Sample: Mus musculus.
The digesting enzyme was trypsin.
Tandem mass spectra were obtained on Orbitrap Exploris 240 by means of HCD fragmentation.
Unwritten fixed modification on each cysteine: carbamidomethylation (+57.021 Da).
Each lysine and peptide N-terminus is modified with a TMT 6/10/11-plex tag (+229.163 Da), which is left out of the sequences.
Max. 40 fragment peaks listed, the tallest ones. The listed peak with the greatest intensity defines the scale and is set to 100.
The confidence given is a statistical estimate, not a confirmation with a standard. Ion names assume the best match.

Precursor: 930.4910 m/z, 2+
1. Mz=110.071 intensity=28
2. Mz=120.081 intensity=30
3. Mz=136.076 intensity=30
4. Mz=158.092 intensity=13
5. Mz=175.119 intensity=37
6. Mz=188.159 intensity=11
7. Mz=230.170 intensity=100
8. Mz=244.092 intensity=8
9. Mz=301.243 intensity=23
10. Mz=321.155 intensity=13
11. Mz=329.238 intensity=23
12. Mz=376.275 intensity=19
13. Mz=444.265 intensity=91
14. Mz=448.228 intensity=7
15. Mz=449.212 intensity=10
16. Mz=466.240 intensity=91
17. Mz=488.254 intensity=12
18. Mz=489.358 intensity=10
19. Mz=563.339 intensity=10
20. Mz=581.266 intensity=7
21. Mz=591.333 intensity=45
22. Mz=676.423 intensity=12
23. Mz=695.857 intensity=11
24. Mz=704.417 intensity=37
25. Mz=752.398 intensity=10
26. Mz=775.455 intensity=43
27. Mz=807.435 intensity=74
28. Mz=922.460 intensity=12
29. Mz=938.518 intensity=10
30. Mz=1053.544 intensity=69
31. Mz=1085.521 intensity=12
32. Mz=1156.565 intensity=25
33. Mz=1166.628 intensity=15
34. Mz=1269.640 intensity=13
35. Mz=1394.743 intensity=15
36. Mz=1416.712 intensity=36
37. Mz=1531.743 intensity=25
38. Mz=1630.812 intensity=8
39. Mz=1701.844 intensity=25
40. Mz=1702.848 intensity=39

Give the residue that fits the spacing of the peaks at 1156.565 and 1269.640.
Gap 113.075: leucine or isoleucine (L/I), residue mass 113.084.

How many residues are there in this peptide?
Residue count: 13.

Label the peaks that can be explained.
120.081 Imm-F, 136.076 Imm-Y, 158.092 y1-NH3, 175.119 y1, 230.170 intact tag, 244.092 internal DQ, 301.243 a1, 321.155 y2-NH3, 329.238 b1, 444.265 b2, 448.228 y3-H2O, 449.212 y3-NH3, 466.240 y3, 563.339 a3, 581.266 y4, 591.333 b3, 676.423 a4, 704.417 b4, 775.455 b5, 807.435 y6, 922.460 y7, 938.518 b6, 1053.544 b7, 1085.521 y8, 1156.565 y9, 1166.628 b8, 1269.640 y10, 1394.743 b10, 1416.712 y11, 1531.743 y12

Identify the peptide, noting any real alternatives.
VDFLAYDILDQYR [firm]

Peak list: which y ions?
y1, y3, y4, y6, y7, y8, y9, y10, y11 and y12.

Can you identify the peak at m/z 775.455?
m/z 775.455 is due to b5, that is, the first 5 residues (VDFLA), charge 1+.